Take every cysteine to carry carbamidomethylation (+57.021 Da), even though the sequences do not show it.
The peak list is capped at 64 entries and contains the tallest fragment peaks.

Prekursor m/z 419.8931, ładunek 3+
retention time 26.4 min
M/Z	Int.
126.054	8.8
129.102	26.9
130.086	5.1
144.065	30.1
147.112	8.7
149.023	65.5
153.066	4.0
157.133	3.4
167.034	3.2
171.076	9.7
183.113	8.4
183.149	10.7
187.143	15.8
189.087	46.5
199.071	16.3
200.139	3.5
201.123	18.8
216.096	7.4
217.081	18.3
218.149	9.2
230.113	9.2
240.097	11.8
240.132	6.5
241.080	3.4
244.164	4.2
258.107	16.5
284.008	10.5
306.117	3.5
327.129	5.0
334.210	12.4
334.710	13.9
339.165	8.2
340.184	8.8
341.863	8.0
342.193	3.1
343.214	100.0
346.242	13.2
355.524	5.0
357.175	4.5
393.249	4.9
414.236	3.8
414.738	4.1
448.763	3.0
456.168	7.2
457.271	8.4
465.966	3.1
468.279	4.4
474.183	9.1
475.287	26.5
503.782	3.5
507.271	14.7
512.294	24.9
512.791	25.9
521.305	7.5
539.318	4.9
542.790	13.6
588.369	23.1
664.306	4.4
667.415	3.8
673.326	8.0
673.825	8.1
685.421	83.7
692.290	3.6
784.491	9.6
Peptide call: DTQEVPLEKAK
Probability correct: 0.99
Mods: none
Molecular formula: C54H92N14O20
Share of listed intensity explained: 65%
Measured neutral mass: 1256.657 Da
Order not fixed by the main ion series: D1-T2
Annotation: {"y1-18": 129.102, "y1-17": 130.086, "y1": 147.112, "a2": 189.087, "b2-18": 199.071, "y2-18": 200.139, "y2-17": 201.123, "b2": 217.081, "y2": 218.149, "TQ internal": 230.113, "QE-18 internal": 240.097, "QE internal": 258.107, "b3-18": 327.129, "y6-18^2": 334.210, "QEV-18 internal": 339.165, "PLE internal": 340.184, "y6^2": 343.214, "y3": 346.242, "QEV internal": 357.175, "b4-18": 456.168, "y8^2": 457.271, "PLEK internal": 468.279, "b4": 474.183, "y4": 475.287, "y9-18^2": 512.294, "y9-17^2": 512.791, "PLEKA internal": 539.318, "y5": 588.369, "y6-18": 667.415, "y6": 685.421, "y7": 784.491}

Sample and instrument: Sampled organism(s): Homo sapiens. The digesting enzyme was trypsin. Which fragmentation method? HCD.